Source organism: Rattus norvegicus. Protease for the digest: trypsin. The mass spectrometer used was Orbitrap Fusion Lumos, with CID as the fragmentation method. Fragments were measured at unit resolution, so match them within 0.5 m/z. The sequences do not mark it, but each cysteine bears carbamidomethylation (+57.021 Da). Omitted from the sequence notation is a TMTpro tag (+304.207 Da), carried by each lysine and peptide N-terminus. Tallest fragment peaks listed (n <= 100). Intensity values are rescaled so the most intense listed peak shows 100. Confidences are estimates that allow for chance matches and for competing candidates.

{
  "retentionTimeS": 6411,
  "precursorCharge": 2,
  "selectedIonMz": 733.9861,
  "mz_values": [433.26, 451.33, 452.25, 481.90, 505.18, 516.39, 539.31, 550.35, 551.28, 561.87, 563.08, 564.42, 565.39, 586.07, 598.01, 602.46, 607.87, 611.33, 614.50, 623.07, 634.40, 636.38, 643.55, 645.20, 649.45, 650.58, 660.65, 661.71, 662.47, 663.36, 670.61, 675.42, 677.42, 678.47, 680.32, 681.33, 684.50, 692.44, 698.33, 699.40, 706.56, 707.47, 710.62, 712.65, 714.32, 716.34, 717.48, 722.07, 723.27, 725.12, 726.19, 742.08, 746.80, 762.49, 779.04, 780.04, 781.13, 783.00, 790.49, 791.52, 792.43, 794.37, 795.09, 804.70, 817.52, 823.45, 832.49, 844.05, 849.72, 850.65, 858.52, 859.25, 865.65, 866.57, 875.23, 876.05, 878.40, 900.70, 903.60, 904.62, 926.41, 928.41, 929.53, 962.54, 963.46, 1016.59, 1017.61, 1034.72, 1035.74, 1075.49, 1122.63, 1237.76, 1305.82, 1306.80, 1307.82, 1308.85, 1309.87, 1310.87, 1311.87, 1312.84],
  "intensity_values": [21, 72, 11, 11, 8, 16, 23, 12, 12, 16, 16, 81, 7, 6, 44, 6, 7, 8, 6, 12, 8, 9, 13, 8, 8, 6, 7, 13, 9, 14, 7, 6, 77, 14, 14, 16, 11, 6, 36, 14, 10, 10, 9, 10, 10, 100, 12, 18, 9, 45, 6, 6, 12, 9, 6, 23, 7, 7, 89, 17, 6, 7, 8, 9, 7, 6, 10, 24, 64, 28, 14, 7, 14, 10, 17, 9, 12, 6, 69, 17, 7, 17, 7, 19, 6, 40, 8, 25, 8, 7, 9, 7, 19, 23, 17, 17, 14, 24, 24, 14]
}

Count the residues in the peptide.
7 residues.

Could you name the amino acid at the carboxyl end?
That is lysine (K).

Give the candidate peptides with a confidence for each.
{"QMLLILK": "90%"}

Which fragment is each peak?
433.26 (b1) | 451.33 (y1) | 452.25 (y1 13C) | 564.42 (y2) | 565.39 (y2 13C) | 649.45 (a3) | 677.42 (b3 or y3) | 725.12 (prec-H2O 2+) | 790.49 (y4 or b4) | 903.60 (y5 or b5) | 1016.59 (b6) | 1017.61 (b6 13C) | 1034.72 (y6) | 1035.74 (y6 13C)

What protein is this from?
AarF domain-containing protein kinase 1 (Adck1, A0A8I5Y874), residues 427 to 433.

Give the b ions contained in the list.
b1 and b6.

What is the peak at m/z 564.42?
The m/z 564.42 peak is y2, meaning the last 2 residues (LK), charge 1+.

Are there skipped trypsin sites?
None present.